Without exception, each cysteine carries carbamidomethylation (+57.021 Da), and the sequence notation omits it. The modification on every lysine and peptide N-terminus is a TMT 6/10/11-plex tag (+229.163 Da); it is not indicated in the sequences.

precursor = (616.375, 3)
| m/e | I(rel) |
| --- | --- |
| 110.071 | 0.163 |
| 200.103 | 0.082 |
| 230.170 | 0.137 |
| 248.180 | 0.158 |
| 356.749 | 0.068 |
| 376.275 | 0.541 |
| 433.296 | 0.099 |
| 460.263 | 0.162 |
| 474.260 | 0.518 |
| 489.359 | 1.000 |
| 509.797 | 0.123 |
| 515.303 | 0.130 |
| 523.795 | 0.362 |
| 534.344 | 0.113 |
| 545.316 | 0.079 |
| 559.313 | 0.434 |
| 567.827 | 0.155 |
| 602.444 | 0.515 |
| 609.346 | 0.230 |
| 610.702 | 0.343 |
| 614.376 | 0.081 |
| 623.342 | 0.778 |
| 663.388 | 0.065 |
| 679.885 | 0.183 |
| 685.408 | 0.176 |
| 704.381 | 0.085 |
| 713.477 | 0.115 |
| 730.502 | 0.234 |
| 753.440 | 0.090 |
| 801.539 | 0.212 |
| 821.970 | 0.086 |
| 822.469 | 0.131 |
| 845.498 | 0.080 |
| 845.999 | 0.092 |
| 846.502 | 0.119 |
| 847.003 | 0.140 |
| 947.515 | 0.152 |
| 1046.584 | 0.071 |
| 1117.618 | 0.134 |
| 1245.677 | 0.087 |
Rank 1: RPFTSEVAQILK, 0.99
Modifications: only the fixed ones
Elemental formula: C79[13C]8H145N19[15N]2O22
Calculated monoisotopic mass: 1846.1082 Da
Bond coverage: 6 of 11
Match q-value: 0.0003
From protein: Putative VAMP-associated protein (CTHT_0063680, G0SEG6)
Organism: Chaetomium thermophilum
Matched peaks: {"200.103": "int AQ", "230.170": "tag ion", "376.275": "y1", "474.260": "b6^2", "489.359": "y2", "523.795": "b7^2", "559.313": "b8^2", "602.444": "y3", "610.702": "precursor-NH3^3", "623.342": "b9^2", "679.885": "b10^2", "713.477": "y4-NH3", "730.502": "y4", "801.539": "y5", "947.515": "b6", "1046.584": "b7", "1117.618": "b8", "1245.677": "b9"}

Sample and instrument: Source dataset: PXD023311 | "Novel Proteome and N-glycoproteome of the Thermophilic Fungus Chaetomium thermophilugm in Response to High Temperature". Sample origin: Thermochaetoides thermophila. Recorded for this sample: strain: CGMCC 3.17990; material: mycelium; medium: CCM medium; time: 3 days growth; temperature: 30, 50 and 55 °C mixed in one TMT set; fraction: 6. Proteins were proteolysed with trypsin. Acquisition details: instrument Q Exactive Plus, fragmentation HCD.